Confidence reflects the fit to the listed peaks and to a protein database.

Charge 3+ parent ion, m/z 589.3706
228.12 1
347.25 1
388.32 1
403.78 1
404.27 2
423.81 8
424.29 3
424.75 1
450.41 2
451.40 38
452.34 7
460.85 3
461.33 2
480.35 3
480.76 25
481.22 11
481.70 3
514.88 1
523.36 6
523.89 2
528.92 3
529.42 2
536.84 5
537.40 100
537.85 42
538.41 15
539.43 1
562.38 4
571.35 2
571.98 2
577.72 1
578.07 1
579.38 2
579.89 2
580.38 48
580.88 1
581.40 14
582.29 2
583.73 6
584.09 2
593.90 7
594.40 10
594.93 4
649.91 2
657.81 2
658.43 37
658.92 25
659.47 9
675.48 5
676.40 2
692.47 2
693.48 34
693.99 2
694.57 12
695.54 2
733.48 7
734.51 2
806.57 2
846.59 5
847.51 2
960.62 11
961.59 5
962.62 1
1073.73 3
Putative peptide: [TMTpro]-VTEVLNILEK[TMTpro] [firm]
Modified residues: a TMTpro tag on the N-terminus and a TMTpro tag on K10
Elemental formula: C68[13C]14H142N14[15N]4O23
Monoisotopic mass: 1765.0846 Da
Matched intensity: 62%
Bonds covered: 6 of 9
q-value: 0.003
Peak identities: 451.40 y1, 580.38 y2, 693.48 y3, 460.85 y5++, 733.48 b4, 846.59 b5, 423.81 b5++, 960.62 b6, 480.76 b6++, 1073.73 b7, 537.40 b7++, 593.90 b8++, 658.43 b9++, 562.38 y2-H2O, 675.48 y3-H2O, 452.34 y1 M+1, 676.40 y3-H2O M+1, 734.51 b4 M+1, 847.51 b5 M+1, 961.59 b6 M+1

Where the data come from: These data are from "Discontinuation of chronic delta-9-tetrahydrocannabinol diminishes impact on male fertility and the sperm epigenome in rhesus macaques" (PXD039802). Origin (species): Macaca mulatta. Seminal fluid proteins digested on S-Trap micro with trypsin, labelled with TMTpro 18-plex in two plexes with pooled references; 2D reversed-phase fractionation (20 fractions), 140-min LC, Orbitrap Fusion SPS-MS3. The sample: run type: fraction series; material: seminal fluid; mixed conditions: pre-THC, moderate THC, heavy THC and post-discontinuation samples plus pooled reference. The enzyme used for digestion was trypsin. For these measurements the instrument was Orbitrap Fusion. Fragment m/z values are accurate only to about 0.5.